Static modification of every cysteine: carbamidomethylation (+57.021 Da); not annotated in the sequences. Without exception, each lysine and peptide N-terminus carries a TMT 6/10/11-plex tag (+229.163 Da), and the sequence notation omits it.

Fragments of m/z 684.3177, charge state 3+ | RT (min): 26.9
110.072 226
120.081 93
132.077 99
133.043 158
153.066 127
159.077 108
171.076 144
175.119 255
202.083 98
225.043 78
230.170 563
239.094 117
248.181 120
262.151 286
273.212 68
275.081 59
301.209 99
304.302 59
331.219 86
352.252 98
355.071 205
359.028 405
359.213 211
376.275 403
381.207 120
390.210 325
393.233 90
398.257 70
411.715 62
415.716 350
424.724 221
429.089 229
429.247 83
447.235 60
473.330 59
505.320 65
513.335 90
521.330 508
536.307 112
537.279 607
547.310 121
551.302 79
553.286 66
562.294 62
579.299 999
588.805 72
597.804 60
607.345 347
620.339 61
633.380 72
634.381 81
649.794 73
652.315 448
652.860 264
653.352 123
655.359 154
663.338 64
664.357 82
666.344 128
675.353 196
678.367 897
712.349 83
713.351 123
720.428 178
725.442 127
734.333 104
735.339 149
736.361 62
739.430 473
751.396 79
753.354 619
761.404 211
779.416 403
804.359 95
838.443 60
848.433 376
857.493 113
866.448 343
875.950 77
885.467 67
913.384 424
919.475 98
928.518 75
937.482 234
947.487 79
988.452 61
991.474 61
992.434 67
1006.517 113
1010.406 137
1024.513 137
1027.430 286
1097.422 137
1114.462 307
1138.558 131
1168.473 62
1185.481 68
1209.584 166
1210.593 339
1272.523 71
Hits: {"YGEVTSASNCTDFQSR": 0.99}
Modifications: only the fixed ones
Formula: C82[13C]4H132N23[15N]O32S
Calculated monoisotopic mass: 2049.9265 Da
Precursor mass error: +2.3 ppm
Intensity explained: 47%
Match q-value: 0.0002
Species: Rattus norvegicus
Measured neutral mass: 2049.931 Da
Order not fixed by the main ion series: G2-E3, T11-D12
Interpreted peaks: {"175.119": "y1", "262.151": "y2", "390.210": "y3", "537.279": "y4", "753.354": "y6", "913.384": "y7", "1027.430": "y8", "1114.462": "y9", "1272.523": "y11", "393.233": "b1", "579.299": "b3", "678.367": "b4", "779.416": "b5", "866.448": "b6", "937.482": "b7", "1024.513": "b8", "1138.558": "b9", "735.339": "y6-18", "1010.406": "y8-17", "1097.422": "y9-17", "1168.473": "y10-17", "761.404": "b5-18", "848.433": "b6-18", "919.475": "b7-18", "551.302": "a3", "159.077": "int. SA", "202.083": "int. SN", "275.081": "int. NC", "120.081": "imm(F)", "133.043": "imm(C(cam))", "230.170": "intact tag"}

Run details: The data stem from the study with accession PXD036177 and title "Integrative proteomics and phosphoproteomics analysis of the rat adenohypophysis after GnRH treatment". The sample analysed here came from Rattus norvegicus. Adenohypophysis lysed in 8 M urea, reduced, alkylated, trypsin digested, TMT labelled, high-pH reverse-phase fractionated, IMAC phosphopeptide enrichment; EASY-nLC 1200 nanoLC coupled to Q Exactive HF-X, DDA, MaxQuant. The sample: material: adenohypophysis; multiplexed conditions: negative control and GnRH (gonadorelin) treated. The proteins underwent trypsin digestion. Fragmentation was done with HCD.